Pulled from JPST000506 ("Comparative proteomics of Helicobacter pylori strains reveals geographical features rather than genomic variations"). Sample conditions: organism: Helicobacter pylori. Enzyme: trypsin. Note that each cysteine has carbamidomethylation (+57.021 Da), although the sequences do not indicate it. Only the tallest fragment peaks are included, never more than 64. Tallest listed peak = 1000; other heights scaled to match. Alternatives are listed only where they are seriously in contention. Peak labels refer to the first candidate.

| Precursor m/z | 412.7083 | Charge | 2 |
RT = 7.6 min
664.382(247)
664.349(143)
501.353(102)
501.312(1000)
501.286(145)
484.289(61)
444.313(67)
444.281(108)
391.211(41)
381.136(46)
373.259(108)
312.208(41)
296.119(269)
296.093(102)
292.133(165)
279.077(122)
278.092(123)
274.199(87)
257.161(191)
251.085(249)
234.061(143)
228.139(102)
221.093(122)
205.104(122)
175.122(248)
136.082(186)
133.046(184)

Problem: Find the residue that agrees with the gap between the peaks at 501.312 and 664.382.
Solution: The gap amounts to 163.070; the matching residue is tyrosine (Y) at residue mass 163.063.

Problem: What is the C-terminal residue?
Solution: R, arginine.

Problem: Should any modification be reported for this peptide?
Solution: Negative.

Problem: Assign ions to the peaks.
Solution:
y3+ +VVR 373.259
y5+ +GA 501.312
y6+ +Y 664.382
y2-NH3+ 257.161
y5-NH3+ 484.289

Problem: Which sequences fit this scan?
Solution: CYGAVVR
Match confidence: 0.95
Next best: none found

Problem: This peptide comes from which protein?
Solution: Fumarate reductase flavoprotein subunit (frdA, O06913, Helicobacter pylori), residues 191 to 197.